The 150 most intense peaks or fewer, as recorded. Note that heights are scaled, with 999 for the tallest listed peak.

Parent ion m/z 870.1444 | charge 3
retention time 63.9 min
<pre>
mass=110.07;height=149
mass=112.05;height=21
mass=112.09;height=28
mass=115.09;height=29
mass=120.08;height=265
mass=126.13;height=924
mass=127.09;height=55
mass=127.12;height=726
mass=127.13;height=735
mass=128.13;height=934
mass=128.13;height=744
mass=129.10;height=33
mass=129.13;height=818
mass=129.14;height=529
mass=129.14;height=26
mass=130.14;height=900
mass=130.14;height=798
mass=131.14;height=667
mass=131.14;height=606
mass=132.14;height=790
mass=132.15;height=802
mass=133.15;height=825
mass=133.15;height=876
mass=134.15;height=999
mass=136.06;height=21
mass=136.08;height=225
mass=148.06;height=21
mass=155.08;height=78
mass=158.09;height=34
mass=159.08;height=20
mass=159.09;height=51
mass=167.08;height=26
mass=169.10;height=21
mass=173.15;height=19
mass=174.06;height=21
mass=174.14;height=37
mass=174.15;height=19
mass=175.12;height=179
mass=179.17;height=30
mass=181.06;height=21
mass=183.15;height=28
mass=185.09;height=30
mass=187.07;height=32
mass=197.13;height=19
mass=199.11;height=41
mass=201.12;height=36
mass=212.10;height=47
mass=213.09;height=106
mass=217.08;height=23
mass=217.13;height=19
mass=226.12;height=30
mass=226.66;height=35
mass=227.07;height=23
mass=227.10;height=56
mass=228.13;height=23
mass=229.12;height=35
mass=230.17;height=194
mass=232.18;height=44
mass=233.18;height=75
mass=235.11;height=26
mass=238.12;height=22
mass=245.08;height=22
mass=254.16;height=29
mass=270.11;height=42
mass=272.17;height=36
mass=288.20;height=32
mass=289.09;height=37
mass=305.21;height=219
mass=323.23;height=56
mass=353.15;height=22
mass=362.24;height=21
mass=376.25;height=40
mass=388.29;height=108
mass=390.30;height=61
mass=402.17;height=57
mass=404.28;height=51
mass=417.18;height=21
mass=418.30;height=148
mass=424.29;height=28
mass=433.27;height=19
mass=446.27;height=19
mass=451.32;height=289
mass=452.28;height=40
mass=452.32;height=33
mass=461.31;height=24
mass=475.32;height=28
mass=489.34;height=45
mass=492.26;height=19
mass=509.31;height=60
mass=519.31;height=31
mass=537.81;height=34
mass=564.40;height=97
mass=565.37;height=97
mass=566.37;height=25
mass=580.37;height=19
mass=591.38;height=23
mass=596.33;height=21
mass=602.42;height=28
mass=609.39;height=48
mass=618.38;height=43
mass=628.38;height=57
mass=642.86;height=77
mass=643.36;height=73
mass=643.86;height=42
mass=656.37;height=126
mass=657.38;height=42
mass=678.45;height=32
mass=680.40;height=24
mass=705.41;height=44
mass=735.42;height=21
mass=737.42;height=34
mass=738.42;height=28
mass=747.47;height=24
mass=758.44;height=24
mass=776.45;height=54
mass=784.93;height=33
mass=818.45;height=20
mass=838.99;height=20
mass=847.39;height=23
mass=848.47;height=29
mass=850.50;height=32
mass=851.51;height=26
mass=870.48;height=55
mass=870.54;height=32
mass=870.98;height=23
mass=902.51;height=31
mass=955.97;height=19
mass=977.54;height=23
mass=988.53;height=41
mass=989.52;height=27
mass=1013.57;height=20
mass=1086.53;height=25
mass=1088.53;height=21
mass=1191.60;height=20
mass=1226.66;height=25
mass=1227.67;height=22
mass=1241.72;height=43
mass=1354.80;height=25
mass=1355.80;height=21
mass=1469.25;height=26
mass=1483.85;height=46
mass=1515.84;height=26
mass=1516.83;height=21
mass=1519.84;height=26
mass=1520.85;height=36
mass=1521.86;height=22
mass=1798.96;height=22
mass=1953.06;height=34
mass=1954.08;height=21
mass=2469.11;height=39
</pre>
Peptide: [+304.2071]-FGFPEGSVELYAEK[+304.2071]VATR
Match probability: 90%
Precursor error: -3.1 ppm | Bonds covered: 8 of 17 | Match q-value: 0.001 | Protein: Small ribosomal subunit protein uS3 (RPS3, P23396) | Residues: 77-94 | Organism: Homo sapiens | Neutral mass: 2607.411 Da
Assignments: 112.09 = R-NH3 immonium | 120.08 = F immonium | 126.13 = reporter ion | 127.12 = reporter ion | 127.13 = reporter ion | 128.13 = reporter ion | 128.13 = reporter ion | 129.13 = reporter ion | 129.14 = reporter ion | 129.14 = reporter ion | 130.14 = reporter ion | 130.14 = reporter ion | 131.14 = reporter ion | 131.14 = reporter ion | 132.14 = reporter ion | 132.15 = reporter ion | 133.15 = reporter ion | 133.15 = reporter ion | 134.15 = reporter ion | 136.08 = Y immonium | 158.09 = y1-NH3 | 175.12 = y1 | 305.21 = cleaved tag | 424.29 = a1 | 446.27 = y4 | 452.28 = b1 | 509.31 = b2 | 628.38 = a3 | 656.37 = b3 | 657.38 = b3 13C | 735.42 = b4-H2O | 1241.72 = y8 | 1354.80 = y9 | 1355.80 = y9 13C | 1483.85 = y10 | 1953.06 = y15

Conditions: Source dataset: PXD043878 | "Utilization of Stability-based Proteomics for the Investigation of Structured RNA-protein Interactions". The sample was prepared from Homo sapiens. Recorded for this sample: strain: LNCaP; material: nuclear lysate. Cleavage enzyme: trypsin. MS/MS on Orbitrap Exploris 480, fragmentation by HCD.